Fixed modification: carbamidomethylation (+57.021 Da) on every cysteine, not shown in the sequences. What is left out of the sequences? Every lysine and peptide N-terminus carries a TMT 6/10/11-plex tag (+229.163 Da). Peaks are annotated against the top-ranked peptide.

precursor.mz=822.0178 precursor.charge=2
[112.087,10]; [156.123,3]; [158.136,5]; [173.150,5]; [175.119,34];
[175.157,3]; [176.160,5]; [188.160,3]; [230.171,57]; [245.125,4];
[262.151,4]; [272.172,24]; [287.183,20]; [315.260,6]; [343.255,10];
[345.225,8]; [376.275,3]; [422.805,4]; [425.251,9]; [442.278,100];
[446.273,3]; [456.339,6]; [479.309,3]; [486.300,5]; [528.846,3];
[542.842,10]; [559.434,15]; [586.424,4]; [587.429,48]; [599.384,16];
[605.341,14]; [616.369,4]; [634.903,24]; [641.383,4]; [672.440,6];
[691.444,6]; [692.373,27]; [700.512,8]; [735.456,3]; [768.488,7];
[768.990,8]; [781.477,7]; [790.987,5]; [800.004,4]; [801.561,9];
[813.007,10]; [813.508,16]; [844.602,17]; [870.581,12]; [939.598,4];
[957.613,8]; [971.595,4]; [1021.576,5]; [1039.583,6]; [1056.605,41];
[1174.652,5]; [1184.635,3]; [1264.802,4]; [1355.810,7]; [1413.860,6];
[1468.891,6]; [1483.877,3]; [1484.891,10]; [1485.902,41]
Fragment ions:
- y1 +R, 175.12
- y2 +S, 262.15
- y4 +AI, 446.27
- y6 +IL, 672.44
- y10, 1056.61
- b1 +K, 587.43
- b5, 971.60
- b5^2+, 486.30
- b6^2+ +I, 542.84
- b7^2+ +L, 599.38
- b8^2+ +A, 634.90
- b9^2+ +I, 691.44
- y2-17, 245.13
- y10-17, 1039.58
- a1, 559.43
- precursor-18^2+, 813.01
- precursor-17^2+, 813.51
- immonium R-17, 112.09
- tag ion, 230.17
Ranked matches:
  KPTGEILAISR	99%
Formula: C68[13C]8H133N17[15N]2O20
Theoretical neutral mass: 1642.0183 Da
Error: +1.6 ppm
Backbone bonds with an ion: 7 of 10
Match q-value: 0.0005
Source protein: Fructose-1,6-bisphosphate aldolase (cbbA, Q8VW88)
Position in protein: 206-216
Observed mass: 1642.021 Da

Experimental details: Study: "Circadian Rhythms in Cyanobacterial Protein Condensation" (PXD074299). Species sampled: Synechococcus elongatus PCC 7942 = FACHB-805. The sample: strain: PCC 7942; time: dusk; extract: insoluble pellet fraction. Digested with trypsin. Instrument and fragmentation method: Orbitrap Fusion Lumos, HCD.